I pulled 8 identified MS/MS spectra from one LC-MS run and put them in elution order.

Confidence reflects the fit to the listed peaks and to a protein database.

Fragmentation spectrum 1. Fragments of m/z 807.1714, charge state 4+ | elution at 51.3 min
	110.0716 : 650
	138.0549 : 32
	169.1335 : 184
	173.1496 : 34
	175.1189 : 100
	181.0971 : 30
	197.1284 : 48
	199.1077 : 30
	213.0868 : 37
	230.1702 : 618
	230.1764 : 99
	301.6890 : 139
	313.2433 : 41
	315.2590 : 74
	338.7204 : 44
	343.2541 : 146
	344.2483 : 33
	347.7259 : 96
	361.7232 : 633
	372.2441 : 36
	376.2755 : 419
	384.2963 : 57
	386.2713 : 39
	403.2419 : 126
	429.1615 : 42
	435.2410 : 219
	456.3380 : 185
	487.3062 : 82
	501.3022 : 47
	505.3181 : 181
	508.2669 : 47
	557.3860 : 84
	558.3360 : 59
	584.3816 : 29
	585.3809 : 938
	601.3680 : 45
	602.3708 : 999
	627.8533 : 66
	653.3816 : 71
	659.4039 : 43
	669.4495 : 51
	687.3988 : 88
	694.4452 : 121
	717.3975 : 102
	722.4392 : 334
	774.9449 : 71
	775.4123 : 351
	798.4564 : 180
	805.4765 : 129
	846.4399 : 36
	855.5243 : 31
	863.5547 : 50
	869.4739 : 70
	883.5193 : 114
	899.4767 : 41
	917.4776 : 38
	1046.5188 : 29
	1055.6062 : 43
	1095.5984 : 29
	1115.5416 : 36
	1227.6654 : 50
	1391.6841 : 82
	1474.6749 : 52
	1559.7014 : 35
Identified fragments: 376.28: y1 | 505.32: y2 | 602.37: y3 | 301.69: y3^2 | 717.40: y4 | 846.44: y5 | 917.48: y6 | 1046.52: y7 | 1474.67: y11 | 343.25: b1 | 456.34: b2 | 585.38: b3 | 722.44: b4 | 361.72: b4^2 | 869.47: b5 | 435.24: b5^2 | 487.31: y2-H2O | 805.48: b5-CH4SO | 315.26: a1 | 557.39: a3 | 694.45: a4 | 169.13: int. PV-CO | 197.13: int. PV | 213.09: int. PD | 429.16: int. PDTD | 687.40: int. SNQK[TMT6plex] | 883.52: int. PVSNQK[TMT6plex] | 110.07: H immonium | 230.17: cleaved tag
Putative peptide: [TMT6plex]-ILEHM[Oxidation]PVSNQK[TMT6plex]PDTDEAEDPEK[TMT6plex]
Confidence in the match: 99%
Could also be: n/a

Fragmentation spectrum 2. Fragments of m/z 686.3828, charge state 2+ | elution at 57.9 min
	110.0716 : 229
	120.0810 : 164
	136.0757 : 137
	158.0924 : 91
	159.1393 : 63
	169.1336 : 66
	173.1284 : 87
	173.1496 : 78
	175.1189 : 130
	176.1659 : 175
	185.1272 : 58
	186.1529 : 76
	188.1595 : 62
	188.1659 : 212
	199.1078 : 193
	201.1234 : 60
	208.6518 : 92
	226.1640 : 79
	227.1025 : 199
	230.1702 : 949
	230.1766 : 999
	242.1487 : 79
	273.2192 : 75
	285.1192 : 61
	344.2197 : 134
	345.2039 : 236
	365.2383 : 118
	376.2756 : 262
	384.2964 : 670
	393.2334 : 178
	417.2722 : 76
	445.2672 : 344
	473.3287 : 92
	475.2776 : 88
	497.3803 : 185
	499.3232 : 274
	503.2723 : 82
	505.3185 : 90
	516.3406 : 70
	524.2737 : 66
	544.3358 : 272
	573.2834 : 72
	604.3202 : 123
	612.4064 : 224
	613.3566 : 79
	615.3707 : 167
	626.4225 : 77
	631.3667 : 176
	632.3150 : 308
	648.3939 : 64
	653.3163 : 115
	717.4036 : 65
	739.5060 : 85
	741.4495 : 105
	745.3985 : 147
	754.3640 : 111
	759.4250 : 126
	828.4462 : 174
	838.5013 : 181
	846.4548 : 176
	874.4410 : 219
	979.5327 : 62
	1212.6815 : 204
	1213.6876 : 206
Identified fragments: 376.28: y1 | 505.32: y2 | 979.53: y6 | 393.23: b1 | 524.27: b2 | 653.32: b3 | 754.36: b4 | 365.24: a1 | 136.08: Y immonium | 230.17: cleaved tag
Putative peptide: [TMT6plex]-YMETIEK[TMT6plex]
Confidence in the match: 90%
Could also be: n/a

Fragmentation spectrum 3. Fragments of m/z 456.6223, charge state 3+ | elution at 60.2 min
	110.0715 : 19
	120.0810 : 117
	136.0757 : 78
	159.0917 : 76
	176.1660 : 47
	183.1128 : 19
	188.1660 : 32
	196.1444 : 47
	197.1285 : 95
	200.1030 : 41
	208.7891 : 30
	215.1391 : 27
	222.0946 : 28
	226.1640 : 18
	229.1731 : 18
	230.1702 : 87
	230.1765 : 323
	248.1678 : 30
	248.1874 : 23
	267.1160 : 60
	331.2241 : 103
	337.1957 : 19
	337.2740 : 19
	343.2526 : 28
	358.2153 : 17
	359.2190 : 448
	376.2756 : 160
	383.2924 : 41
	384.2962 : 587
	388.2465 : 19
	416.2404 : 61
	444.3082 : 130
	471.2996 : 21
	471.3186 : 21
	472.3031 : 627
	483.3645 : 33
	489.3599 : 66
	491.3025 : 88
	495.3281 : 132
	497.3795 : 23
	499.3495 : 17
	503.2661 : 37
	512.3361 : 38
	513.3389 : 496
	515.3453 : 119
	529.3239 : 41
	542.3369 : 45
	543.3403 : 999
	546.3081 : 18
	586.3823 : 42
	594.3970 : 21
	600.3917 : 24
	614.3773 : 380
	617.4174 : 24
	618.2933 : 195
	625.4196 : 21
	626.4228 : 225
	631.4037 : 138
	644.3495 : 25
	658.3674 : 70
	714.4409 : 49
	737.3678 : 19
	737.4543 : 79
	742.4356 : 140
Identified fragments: 376.28: y1 | 513.34: y2 | 626.42: y3 | 359.22: b1 | 472.30: b2 | 529.32: b3 | 742.44: b5 | 495.33: y2-H2O | 331.22: a1 | 444.31: a2 | 110.07: H immonium | 230.17: cleaved tag
Putative peptide: [TMT6plex]-ELGRGLHK[TMT6plex]
Confidence in the match: 95%
Could also be: n/a

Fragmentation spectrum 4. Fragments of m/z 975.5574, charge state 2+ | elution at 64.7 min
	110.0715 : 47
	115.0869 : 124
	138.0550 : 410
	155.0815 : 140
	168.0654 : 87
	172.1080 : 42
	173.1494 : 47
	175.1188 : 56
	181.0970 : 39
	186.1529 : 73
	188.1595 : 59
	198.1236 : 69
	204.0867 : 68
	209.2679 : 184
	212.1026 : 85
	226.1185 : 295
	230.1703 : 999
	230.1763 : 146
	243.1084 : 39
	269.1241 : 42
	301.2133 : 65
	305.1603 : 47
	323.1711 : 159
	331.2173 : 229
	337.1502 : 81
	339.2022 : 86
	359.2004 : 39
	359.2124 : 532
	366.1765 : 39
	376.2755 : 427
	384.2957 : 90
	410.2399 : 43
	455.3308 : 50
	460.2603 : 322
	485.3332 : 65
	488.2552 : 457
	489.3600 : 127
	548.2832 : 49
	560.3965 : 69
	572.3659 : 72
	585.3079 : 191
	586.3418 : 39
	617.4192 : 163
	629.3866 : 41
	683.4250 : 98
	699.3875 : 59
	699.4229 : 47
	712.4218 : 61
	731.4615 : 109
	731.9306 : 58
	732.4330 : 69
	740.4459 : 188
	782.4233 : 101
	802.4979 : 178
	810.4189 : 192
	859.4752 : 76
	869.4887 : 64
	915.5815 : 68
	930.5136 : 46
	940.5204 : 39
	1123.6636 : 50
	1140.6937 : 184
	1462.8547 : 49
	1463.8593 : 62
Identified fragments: 376.28: y1 | 489.36: y2 | 560.40: y3 | 617.42: y4 | 731.46: y5 | 802.50: y6 | 915.58: y7 | 1140.69: y9 | 1462.85: y12 | 731.93: y12^2 | 359.21: b1 | 488.26: b2 | 585.31: b3 | 810.42: b5 | 1123.66: y9-NH3 | 331.22: a1 | 460.26: a2 | 782.42: a5 | 198.12: int. PQ-CO | 226.12: int. PQ | 243.11: int. ANG | 323.17: int. PPQ | 339.20: int. PQL | 410.24: int. PQLA | 548.28: int. PPQPQ | 230.17: cleaved tag | 732.43: y12^2 iso1 | 1463.86: y12 iso1
Putative peptide: [TMT6plex]-EEPPQPQLANGALK[TMT6plex]
Confidence in the match: 99%
Could also be: n/a

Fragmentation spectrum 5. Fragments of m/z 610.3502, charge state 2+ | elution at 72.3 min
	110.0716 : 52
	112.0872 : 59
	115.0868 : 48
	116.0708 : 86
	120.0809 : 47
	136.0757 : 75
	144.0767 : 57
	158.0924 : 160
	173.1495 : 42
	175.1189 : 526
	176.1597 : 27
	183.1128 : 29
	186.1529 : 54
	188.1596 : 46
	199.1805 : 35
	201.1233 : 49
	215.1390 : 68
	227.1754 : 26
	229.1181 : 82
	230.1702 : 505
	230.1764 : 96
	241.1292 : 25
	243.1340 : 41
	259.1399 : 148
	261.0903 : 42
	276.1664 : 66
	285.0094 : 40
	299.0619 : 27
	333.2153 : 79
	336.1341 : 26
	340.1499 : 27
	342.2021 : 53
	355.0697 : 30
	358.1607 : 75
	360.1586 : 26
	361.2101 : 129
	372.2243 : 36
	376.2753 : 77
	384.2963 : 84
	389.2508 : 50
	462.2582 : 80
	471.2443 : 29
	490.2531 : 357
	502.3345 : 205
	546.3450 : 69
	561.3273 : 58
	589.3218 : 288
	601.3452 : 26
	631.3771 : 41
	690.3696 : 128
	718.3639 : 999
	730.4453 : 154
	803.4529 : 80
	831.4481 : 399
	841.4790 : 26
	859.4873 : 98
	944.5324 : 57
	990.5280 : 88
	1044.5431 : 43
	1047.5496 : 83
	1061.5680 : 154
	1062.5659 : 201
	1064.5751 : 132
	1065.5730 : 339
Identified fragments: 175.12: y1 | 276.17: y2 | 389.25: y3 | 502.33: y4 | 631.38: y5 | 730.45: y6 | 859.49: y7 | 361.21: b1 | 490.25: b2 | 589.32: b3 | 718.36: b4 | 831.45: b5 | 944.53: b6 | 158.09: y1-NH3 | 259.14: y2-NH3 | 372.22: y3-NH3 | 841.48: y7-H2O | 333.22: a1 | 462.26: a2 | 561.33: a3 | 690.37: a4 | 803.45: a5 | 601.35: parent-H2O^2 | 199.18: int. LI-CO | 201.12: int. EV-CO | 215.14: int. IT | 227.18: int. LI | 229.12: int. EV | 243.13: int. EL | 340.15: int. EVE-H2O | 342.20: int. VEL | 358.16: int. EVE | 471.24: int. EVEL | 112.09: R-NH3 immonium | 230.17: cleaved tag
Putative peptide: [TMT6plex]-MEVELITR
Confidence in the match: 99%
Could also be: n/a

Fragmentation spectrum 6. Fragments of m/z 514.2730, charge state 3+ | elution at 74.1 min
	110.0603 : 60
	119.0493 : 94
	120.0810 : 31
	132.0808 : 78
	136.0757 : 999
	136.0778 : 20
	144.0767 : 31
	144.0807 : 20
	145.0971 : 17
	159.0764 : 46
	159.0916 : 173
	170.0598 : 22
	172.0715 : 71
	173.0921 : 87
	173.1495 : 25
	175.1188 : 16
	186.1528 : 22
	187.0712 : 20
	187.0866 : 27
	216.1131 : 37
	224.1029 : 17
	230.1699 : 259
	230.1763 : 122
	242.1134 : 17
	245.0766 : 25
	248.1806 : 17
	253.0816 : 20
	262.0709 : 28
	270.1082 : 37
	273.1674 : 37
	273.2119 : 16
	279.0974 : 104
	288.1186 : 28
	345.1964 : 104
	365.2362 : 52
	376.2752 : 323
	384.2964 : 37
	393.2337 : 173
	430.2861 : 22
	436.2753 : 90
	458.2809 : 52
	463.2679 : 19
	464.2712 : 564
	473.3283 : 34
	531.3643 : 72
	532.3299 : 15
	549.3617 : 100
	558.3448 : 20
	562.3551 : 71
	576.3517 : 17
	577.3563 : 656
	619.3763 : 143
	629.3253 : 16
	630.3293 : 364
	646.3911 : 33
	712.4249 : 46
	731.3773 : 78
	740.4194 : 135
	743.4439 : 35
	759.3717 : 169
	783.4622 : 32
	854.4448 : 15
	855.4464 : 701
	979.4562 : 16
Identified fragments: 376.28: y1 | 562.36: y2 | 619.38: y3 | 345.20: b1 | 458.28: b2 | 630.33: b4 | 759.37: b5 | 979.46: b7 | 273.17: y2-NH3^2 | 430.29: a2 | 731.38: a5 | 136.08: Y immonium | 159.09: W immonium | 230.17: cleaved tag
Putative peptide: [TMT6plex]-DLGDEYGWK[TMT6plex]
Confidence in the match: 99%
Could also be: n/a

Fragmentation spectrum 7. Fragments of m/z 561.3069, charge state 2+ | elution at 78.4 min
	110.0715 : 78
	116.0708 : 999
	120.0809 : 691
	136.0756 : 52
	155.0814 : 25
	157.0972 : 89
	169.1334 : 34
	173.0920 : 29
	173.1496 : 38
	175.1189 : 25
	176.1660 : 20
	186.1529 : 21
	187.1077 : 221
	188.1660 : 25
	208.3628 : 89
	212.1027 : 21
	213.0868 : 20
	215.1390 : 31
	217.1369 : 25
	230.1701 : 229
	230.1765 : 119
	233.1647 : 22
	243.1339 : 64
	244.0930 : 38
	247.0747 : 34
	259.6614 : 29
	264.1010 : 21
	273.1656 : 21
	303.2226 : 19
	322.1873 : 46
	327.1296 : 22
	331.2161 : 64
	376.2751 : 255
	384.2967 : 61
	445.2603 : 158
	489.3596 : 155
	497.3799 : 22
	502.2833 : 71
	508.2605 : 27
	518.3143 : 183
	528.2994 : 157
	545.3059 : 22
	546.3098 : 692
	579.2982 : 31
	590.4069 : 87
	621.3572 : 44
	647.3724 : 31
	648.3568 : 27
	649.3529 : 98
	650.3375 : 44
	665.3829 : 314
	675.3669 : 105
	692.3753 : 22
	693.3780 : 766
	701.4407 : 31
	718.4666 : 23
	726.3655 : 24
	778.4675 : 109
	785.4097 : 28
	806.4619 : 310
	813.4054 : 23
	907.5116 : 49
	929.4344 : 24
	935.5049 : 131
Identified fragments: 116.07: y1 | 187.11: y2 | 331.22: b1 | 445.26: b2 | 546.31: b3 | 693.38: b4 | 806.46: b5 | 935.50: b6 | 528.30: b3-H2O | 675.37: b4-H2O | 303.22: a1 | 518.31: a3 | 665.38: a4 | 778.47: a5 | 907.51: a6 | 215.14: int. LE-CO | 243.13: int. LE | 120.08: F immonium | 230.17: cleaved tag
Putative peptide: [TMT6plex]-TNTFLEAP
Confidence in the match: 99%
Could also be: n/a

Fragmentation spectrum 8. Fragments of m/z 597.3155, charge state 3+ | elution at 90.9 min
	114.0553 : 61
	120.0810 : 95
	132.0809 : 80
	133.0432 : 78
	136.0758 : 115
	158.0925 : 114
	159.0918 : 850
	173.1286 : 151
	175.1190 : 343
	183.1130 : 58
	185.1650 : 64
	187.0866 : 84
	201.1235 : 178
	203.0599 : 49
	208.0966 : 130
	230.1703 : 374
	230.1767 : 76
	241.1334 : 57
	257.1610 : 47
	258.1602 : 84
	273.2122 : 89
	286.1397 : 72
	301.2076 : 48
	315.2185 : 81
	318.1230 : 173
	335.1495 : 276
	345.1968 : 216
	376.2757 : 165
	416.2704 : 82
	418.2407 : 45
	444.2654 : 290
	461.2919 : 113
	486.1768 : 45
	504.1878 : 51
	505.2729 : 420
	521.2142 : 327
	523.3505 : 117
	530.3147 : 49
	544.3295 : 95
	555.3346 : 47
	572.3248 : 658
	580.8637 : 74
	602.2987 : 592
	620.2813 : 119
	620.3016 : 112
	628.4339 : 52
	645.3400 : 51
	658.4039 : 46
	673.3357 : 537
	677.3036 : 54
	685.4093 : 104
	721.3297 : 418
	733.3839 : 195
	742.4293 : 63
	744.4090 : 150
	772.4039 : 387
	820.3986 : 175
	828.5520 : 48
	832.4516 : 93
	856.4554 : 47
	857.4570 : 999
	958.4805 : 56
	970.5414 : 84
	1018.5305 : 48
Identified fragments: 175.12: y1 | 418.24: y4 | 505.27: y5 | 620.30: y6 | 733.38: y7 | 832.45: y8 | 1018.53: y9 | 301.21: b1 | 602.30: b4 | 673.34: b5 | 772.40: b6 | 958.48: b7 | 158.09: y1-NH3 | 257.16: y2-NH3 | 273.21: a1 | 645.34: a5 | 744.41: a6 | 286.14: int. DAV | 159.09: W immonium | 230.17: cleaved tag
Putative peptide: [TMT6plex]-AGEDAVWVLDSGSVR
Confidence in the match: 99%
Could also be: n/a
Likely also present: [TMT6plex]-DVQIGDIVTVGEC[Carbamidomethyl]R, charge 3, m/z 597.32; its peaks: 335.15: y2 | 444.27: b2 | 521.21: y4 | 572.32: b3 | 620.28: y5 | 685.41: b4 | 721.33: y6 | 742.43: b5 | 820.40: y7 | 857.46: b6 | 970.54: b7

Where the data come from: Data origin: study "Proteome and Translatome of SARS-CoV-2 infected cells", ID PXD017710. The sample originates from Homo sapiens. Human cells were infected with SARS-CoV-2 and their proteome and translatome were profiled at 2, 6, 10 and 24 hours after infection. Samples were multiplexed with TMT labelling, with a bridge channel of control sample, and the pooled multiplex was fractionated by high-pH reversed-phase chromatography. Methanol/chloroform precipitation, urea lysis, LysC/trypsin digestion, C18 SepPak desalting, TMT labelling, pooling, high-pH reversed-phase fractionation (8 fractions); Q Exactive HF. Recorded for this sample: run type: fraction series; material: cells; fraction: 3. Cleaved with trypsin. The spectra come from Q Exactive HF, and fragmentation was by HCD.